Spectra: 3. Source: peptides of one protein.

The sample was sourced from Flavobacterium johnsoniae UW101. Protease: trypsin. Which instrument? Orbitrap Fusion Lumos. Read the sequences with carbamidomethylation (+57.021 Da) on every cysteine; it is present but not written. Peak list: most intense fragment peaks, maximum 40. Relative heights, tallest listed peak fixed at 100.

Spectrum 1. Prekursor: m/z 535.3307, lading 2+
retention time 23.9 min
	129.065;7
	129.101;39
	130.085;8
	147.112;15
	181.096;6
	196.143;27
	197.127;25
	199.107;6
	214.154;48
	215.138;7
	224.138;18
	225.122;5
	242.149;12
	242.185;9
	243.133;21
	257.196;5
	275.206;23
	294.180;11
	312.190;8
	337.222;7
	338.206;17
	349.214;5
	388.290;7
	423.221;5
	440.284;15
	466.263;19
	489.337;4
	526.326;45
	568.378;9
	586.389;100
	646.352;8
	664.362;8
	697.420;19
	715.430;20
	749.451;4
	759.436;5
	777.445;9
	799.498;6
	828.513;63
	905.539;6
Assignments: 147.112 is y(1); 275.206 is y(2); 388.290 is y(3); 489.337 is y(4); 586.389 is y(5); 715.430 is y(6); 828.513 is y(7); 242.149 is b(2); 129.101 is y(1)-H2O; 130.085 is y(1)-NH3; 257.196 is y(2)-H2O; 568.378 is y(5)-H2O; 697.420 is y(6)-H2O; 349.214 is y(6)-H2O(2+); 224.138 is b(2)-H2O; 225.122 is b(2)-NH3; 337.222 is b(3)-H2O; 338.206 is b(3)-NH3; 466.263 is b(4)-H2O; 664.362 is b(6)-H2O; 777.445 is b(7)-H2O; 905.539 is b(8)-H2O; 214.154 is a(2); 526.326 is precursor-H2O(2+); 181.096 is internal PT-H2O; 197.127 is internal TI-H2O; 199.107 is internal PT; 215.138 is internal TI; 242.185 is internal IK; 243.133 is internal LE; 294.180 is internal PTI-H2O; 312.190 is internal PTI; 440.284 is internal PTIK
Rank 1: QILEPTIKK
Match probability: 99%

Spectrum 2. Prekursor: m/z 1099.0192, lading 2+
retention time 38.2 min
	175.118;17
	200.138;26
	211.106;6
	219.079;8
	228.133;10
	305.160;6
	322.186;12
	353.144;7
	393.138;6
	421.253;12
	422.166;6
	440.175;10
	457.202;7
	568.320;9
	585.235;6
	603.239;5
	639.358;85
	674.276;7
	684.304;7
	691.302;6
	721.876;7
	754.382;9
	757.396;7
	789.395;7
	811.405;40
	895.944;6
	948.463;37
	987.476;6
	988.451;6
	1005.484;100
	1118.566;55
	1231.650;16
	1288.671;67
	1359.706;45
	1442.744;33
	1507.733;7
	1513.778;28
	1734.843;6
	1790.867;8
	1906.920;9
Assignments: 175.118 is y(1); 322.186 is y(2); 421.253 is y(3); 568.320 is y(4); 639.358 is y(5); 754.382 is y(6); 811.405 is y(7); 948.463 is y(8); 1005.484 is y(9); 1118.566 is y(10); 1231.650 is y(11); 1288.671 is y(12); 1359.706 is y(13); 789.395 is y(15)(2+); 228.133 is b(2); 457.202 is b(5); 691.302 is b(7); 305.160 is y(2)-NH3; 987.476 is y(9)-H2O; 988.451 is y(9)-NH3; 1442.744 is y(14)-CH4SO; 1513.778 is y(15)-CH4SO; 757.396 is y(15)-CH4SO(2+); 211.106 is b(2)-NH3; 440.175 is b(5)-NH3; 603.239 is b(6)-NH3; 674.276 is b(7)-NH3; 200.138 is a(2); 219.079 is internal AM(ox); 393.138 is internal DGGY
Rank 1: NLDGGYAM(ox)AGLLGHGDAFVFR
Match probability: 99%

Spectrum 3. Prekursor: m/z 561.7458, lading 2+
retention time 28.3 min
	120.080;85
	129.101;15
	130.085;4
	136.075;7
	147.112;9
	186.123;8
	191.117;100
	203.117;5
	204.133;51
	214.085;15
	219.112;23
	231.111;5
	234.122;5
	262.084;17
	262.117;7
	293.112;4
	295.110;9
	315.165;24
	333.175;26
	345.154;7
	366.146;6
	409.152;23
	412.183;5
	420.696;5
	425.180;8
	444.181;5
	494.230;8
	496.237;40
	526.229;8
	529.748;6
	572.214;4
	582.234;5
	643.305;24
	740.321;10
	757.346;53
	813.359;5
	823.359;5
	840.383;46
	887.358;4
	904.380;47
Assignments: 147.112 is y(1); 204.133 is y(2); 333.175 is y(3); 496.237 is y(4); 643.305 is y(5); 757.346 is y(6); 904.380 is y(7); 526.229 is y(8)(2+); 219.112 is b(2); 366.146 is b(3); 129.101 is y(1)-H2O; 130.085 is y(1)-NH3; 186.123 is y(2)-H2O; 315.165 is y(3)-H2O; 740.321 is y(6)-NH3; 840.383 is y(7)-CH4SO; 887.358 is y(7)-NH3; 444.181 is y(7)-NH3(2+); 494.230 is y(8)-CH4SO(2+); 191.117 is a(2); 529.748 is precursor-CH4SO(2+); 234.122 is internal NF-CO; 262.084 is internal M(ox)N; 262.117 is internal NF; 293.112 is internal YE; 295.110 is internal FM(ox); 409.152 is internal FM(ox)N; 425.180 is internal NFY; 572.214 is internal M(ox)NFY; 120.080 is imm. F; 136.075 is imm. Y
Rank 1: AFM(ox)NFYEGK
Match probability: 99%

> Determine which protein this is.
Amidophosphoribosyltransferase (Fjoh_1130, A5FKV7).

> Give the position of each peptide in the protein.
NLDGGYAMAGLLGHGDAFVFR (232-252), QILEPTIKK (310-318), AFMNFYEGK (619-627).

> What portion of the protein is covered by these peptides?
39 of its 632 residues (6%).